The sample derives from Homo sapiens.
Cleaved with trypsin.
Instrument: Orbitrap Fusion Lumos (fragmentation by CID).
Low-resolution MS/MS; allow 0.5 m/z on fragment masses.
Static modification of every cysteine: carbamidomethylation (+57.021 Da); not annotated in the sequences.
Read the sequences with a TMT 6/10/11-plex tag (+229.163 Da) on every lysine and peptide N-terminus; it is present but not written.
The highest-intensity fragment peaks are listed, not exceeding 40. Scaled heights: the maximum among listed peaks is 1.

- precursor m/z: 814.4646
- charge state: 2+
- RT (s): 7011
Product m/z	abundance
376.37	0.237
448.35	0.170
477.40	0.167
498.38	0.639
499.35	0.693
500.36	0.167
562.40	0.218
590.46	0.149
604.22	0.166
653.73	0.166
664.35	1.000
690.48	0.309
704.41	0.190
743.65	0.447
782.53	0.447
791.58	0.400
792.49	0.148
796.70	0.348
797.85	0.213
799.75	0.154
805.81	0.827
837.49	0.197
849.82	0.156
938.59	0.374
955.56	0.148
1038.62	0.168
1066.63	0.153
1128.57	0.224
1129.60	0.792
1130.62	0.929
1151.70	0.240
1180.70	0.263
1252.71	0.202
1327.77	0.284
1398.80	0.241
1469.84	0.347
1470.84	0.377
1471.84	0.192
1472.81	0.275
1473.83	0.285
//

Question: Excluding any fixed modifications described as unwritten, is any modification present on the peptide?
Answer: No, there is none to report.

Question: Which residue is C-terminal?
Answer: Lysine (K)

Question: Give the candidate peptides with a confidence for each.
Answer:
1. AFNQFSNLTK (confidence 99%)

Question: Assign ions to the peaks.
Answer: 376.37 -> y1, 448.35 -> b2, 477.40 -> y2, 562.40 -> b3, 590.46 -> y3, 664.35 -> y9 2+, 690.48 -> b4, 704.41 -> y4, 791.58 -> y5, 792.49 -> y5 iso1, 805.81 -> prec-H2O 2+, 837.49 -> b5, 938.59 -> y6, 1038.62 -> b7, 1066.63 -> y7, 1151.70 -> b8, 1180.70 -> y8, 1252.71 -> b9, 1327.77 -> y9

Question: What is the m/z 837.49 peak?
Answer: The annotation at m/z 837.49 is b5, which stands for the first 5 residues (AFNQF), charge 1+.

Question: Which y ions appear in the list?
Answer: y1, y2, y3, y4, y5, y6, y7, y8 and y9.

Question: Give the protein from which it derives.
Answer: Zinc finger protein 273 (ZNF273, Q14593), residues 242 to 251 (other genes whose proteins hold it: 2).